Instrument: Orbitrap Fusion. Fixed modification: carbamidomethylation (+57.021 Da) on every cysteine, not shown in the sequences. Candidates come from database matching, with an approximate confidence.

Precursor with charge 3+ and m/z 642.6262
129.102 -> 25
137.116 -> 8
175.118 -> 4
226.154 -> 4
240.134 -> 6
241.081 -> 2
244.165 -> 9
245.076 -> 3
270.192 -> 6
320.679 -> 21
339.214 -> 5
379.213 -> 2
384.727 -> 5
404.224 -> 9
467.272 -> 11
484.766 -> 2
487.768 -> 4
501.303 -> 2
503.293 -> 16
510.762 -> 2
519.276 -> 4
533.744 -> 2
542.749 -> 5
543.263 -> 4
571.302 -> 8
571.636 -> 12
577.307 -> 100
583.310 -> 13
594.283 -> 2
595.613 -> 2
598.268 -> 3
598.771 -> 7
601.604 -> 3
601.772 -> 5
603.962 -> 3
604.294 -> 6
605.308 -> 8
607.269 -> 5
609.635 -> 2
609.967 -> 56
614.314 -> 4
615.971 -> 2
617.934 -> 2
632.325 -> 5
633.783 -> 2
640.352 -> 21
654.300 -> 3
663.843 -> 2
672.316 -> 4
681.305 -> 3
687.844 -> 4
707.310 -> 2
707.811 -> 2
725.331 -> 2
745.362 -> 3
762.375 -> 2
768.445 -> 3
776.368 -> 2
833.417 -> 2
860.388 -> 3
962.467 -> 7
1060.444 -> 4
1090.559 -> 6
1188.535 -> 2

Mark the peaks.
  175.118 y1
  404.224 y3
  503.293 y4
  640.352 y5
  320.679 y5++
  768.445 y6
  384.727 y6++
  484.766 y8++
  270.192 b2
  519.276 y9-H3PO4++
  632.325 y11-H3PO4++
  339.214 b3-H3PO4
  467.272 b4-H3PO4
  1060.444 b9-H3PO4
  1188.535 b10-H3PO4
  609.967 p-H3PO4+++

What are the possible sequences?
RLS(ph)QPES(ph)AEKHVTQR, firm, 99%

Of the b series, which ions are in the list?
b2.